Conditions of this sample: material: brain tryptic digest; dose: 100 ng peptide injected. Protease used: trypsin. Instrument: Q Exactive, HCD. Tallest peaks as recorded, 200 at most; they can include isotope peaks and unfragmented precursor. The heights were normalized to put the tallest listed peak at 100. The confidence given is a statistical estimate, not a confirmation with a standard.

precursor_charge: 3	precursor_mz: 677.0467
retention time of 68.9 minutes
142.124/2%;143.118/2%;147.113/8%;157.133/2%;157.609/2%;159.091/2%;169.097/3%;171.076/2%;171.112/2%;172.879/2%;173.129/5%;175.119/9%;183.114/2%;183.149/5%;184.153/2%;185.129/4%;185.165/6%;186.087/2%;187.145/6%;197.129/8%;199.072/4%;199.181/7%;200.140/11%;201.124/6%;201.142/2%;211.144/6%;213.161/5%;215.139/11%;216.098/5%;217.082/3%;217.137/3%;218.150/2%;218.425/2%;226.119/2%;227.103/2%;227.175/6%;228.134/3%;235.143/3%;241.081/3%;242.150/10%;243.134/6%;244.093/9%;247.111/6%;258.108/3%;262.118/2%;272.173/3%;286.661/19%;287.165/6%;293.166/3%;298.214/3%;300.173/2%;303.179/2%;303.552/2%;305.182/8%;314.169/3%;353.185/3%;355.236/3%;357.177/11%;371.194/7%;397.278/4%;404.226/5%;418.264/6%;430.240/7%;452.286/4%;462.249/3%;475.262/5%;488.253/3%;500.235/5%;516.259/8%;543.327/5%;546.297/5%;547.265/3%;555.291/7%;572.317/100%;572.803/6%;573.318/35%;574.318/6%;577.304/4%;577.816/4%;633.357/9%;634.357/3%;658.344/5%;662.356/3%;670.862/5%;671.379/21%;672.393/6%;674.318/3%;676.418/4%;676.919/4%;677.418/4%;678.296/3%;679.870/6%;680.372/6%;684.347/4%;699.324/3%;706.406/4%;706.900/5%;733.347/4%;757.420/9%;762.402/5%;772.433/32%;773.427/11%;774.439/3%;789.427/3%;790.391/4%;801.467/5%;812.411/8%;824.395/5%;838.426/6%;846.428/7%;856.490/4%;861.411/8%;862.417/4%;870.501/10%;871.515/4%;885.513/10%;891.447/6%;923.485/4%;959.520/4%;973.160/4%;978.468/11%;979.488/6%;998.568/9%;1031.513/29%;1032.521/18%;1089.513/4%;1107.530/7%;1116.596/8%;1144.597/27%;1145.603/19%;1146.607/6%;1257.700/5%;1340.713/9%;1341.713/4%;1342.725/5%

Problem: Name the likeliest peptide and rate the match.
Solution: VYTRPEDLGLLTVPATQR (very high, 99%)

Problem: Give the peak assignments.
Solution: internal-LG-CO at 143.118; internal-PA at 169.097; internal-LG at 171.112; internal-TV-CO at 173.129; y1 at 175.119; internal-TV-H2O at 183.114; internal-LT-CO at 187.145; internal-VP at 197.129; internal-LL-CO at 199.181; internal-TV at 201.124; internal-LT at 215.139; internal-PE at 227.103; internal-LL at 227.175; a2 at 235.143; y5++ at 286.661; y5++ iso1 at 287.165; b5-H2O++ at 300.173; y2 at 303.179; internal-LGLL at 397.278; y3 at 404.226; y4 at 475.262; b9++ at 516.259; y5-NH3 at 555.291; y5 at 572.317; b10++ at 572.803; y5 iso1 at 573.318; y5 iso2 at 574.318; y12-H2O++ at 633.357; b12-H2O++ at 670.862; y6 at 671.379; b12++ at 679.870; b12++ iso1 at 680.372; y13++ at 706.900; y7 at 772.433; b7 at 861.411; b7 iso1 at 862.417; y8 at 885.513; b9 at 1031.513; b9 iso1 at 1032.521; b10 at 1144.597; b10 iso1 at 1145.603; b10 iso2 at 1146.607; b11 at 1257.700; b12-H2O at 1340.713; b12-H2O iso1 at 1341.713; b12-H2O iso2 at 1342.725

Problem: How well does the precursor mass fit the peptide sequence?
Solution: Error in ppm: +8.8 (calculated m/z 677.0407).